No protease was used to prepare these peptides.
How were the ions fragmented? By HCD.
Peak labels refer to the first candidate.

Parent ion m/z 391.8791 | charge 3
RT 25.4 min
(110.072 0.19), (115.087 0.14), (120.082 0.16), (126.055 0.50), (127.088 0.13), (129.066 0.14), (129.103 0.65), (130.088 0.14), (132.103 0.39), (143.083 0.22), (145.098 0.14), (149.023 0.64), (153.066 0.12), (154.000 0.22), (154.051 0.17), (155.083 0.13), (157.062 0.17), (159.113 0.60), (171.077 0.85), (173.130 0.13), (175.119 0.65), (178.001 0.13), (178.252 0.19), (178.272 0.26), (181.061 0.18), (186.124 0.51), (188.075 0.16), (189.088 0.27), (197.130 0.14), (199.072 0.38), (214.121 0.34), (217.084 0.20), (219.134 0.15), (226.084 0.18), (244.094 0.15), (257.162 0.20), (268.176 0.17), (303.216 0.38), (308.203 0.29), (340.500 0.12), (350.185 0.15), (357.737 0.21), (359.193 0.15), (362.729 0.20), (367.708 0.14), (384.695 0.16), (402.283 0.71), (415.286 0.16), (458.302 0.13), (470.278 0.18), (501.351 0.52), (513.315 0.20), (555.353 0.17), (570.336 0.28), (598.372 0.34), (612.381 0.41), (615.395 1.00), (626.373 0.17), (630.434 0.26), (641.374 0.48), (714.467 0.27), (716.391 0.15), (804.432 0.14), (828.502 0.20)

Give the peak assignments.
y1 +R at 175.119, y2 +K at 303.216, y3 +V at 402.283, y4 +V at 501.351, y5 +N at 615.395, y5++ at 308.203, y6 +V at 714.467, y6++ at 357.737, y7 +N at 828.502, b2 +ES at 217.084, y5-NH3 at 598.372, y8-H2O++ at 470.278, b2-H2O at 199.072, a2 at 189.088

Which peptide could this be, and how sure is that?
ESENVNVVKR, probability 99%

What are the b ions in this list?
b2.

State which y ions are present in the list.
y1, y2, y3, y4, y5, y6 and y7.

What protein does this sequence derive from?
F-box/WD repeat-containing protein 5 (FBXW5, Q969U6), residues 228 to 237.